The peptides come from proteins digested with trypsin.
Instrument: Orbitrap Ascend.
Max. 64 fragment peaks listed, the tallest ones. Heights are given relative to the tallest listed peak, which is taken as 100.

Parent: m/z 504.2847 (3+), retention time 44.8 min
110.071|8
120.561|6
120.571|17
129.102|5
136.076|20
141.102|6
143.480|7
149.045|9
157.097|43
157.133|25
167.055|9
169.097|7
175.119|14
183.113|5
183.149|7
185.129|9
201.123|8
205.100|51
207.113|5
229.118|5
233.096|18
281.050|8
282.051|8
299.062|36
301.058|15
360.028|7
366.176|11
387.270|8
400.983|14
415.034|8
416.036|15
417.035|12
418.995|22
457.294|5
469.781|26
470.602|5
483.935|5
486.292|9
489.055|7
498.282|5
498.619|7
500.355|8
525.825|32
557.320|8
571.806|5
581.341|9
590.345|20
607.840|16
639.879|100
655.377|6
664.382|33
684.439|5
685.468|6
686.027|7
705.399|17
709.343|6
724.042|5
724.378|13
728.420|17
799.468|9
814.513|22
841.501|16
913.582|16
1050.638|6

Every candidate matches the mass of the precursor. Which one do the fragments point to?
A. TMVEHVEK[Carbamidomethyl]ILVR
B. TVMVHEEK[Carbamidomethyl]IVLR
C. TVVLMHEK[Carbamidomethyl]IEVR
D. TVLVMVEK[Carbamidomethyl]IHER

Answer A: TMVEHVEK[Carbamidomethyl]ILVR.

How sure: 85%
Assigned peaks: 110.07: Imm-H, 175.12: y1, 205.10: a2, 233.10: b2, 366.18: int. VEH, 387.27: y3, 457.29: y7^2+, 470.60: y11^3+, 498.28: parent-H2O^3+, 498.62: parent-H2O^3+ M+1, 500.36: y4, 525.83: y8^2+, 581.34: y9-H2O^2+, 590.35: y9^2+, 639.88: y10^2+, 685.47: y5, 705.40: y11^2+, 814.51: y6, 913.58: y7, 1050.64: y8